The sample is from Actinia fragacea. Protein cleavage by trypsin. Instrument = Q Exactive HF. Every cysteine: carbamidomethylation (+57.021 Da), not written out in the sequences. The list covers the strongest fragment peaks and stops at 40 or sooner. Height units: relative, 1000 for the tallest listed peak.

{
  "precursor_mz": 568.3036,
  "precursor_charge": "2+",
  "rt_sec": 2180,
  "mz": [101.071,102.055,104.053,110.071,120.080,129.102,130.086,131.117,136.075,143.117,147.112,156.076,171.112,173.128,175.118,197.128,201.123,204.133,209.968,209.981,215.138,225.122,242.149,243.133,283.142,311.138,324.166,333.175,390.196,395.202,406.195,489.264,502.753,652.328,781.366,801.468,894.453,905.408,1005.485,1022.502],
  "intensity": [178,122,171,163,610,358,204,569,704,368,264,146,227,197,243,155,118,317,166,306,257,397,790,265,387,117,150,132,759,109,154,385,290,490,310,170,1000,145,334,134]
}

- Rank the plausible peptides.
    IQLEYVGEGK (0.99)

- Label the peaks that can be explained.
  894.45,y8
242.15,b2
390.20,y4
136.08,immonium Y
652.33,y6
225.12,b2-NH3
489.26,y5
129.10,y1-H2O
1005.49,y9-NH3
204.13,y2
781.37,y7
502.75,y9-H2O++
243.13,int(LE)
147.11,y1
215.14,int(LE-CO)
130.09,y1-NH3
101.07,immonium Q
406.20,int(LEY)
1022.50,y9
333.18,y3
102.06,immonium E

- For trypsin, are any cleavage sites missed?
  Missed cleavages: none.